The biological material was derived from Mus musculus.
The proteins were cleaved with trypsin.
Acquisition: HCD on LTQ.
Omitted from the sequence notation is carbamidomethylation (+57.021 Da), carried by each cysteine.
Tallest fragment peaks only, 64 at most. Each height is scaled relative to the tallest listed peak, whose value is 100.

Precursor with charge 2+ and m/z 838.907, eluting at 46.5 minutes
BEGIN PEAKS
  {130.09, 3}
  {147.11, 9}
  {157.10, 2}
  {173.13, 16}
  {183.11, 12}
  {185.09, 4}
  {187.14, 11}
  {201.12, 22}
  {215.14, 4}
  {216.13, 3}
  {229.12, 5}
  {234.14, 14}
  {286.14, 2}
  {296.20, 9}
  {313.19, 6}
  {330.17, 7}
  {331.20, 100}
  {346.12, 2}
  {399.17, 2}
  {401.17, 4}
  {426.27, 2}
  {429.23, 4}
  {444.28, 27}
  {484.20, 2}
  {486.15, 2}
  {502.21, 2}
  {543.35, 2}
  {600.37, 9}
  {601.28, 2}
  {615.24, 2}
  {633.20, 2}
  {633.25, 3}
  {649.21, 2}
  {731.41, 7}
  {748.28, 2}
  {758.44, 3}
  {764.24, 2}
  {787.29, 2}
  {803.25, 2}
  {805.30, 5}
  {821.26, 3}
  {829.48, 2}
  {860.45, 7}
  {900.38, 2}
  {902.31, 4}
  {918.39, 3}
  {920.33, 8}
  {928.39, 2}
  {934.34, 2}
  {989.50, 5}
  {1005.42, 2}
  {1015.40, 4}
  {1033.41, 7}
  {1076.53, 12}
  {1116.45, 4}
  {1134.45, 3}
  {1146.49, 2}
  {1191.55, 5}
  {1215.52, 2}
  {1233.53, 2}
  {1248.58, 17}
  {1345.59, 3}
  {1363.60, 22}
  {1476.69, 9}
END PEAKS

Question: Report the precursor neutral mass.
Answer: 1675.799 Da [(m/z − 1.00728) × 2].

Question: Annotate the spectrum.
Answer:
331.20: y3
444.28: y4
1363.60: y13
201.12: b2
1248.58: y12
173.13: a2
234.14: y2
1076.53: y10
183.11: b2-H2O
187.14: internal TL-CO
147.11: y1
600.37: y6
296.20: b3-H2O
1476.69: y14
860.45: y8
731.41: y7
330.17: internal TLD
313.19: y3-H2O
989.50: y9
1191.55: y11
229.12: internal LD
215.14: internal TL
401.17: internal LDGD
185.09: internal PS
1116.45: b11-H2O
429.23: b4
1134.45: b11
130.09: y1-NH3
216.13: y2-H2O
1345.59: y13-H2O
426.27: y4-H2O
601.28: b6
157.10: internal GV
928.39: b9-H2O
1233.53: b12
346.12: internal SEE
1215.52: b12-H2O
543.35: y5
286.14: internal LDG

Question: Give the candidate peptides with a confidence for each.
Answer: VTLDGDSEEMGVIPSK (near certain)

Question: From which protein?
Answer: Disks large homolog 2 (Dlg2, Q91XM9), residues 584 to 599.

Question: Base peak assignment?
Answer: Peak m/z 331.20 -> y3: the last 3 residues (PSK), charge 1+.

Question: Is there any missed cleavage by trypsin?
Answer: Count: 0.